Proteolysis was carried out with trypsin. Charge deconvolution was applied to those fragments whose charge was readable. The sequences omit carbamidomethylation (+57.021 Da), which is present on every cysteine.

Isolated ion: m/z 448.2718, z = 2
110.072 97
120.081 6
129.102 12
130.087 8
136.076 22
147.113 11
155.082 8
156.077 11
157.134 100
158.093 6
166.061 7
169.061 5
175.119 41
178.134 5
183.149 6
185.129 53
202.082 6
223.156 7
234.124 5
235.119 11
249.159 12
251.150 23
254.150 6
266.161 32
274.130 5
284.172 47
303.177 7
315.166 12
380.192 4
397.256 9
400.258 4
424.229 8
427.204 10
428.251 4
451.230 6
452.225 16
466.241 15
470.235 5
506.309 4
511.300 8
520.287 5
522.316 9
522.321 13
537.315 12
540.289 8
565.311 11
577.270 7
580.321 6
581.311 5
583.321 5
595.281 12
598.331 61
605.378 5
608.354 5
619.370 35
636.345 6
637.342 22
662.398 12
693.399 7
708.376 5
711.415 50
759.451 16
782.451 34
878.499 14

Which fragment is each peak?
147.11 is y1 +K, 284.17 is y2 +H, 397.26 is y3 +L, 511.30 is y4 +N, 598.33 is y5 +S, 711.42 is y6 +I, 782.45 is y7 +A, 185.13 is b2 +LA, 129.10 is y1-H2O, 130.09 is y1-NH3, 266.16 is y2-H2O, 580.32 is y5-H2O, 693.40 is y6-H2O, 157.13 is a2, 202.08 is internal-SN, 223.16 is internal-LH-CO, 251.15 is internal-LH, 315.17 is internal-ISN, 428.25 is internal-ISNL, 452.23 is internal-SNLH, 110.07 is H immonium

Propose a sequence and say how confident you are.
#1 LAISNLHK, 99%

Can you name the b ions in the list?
b2.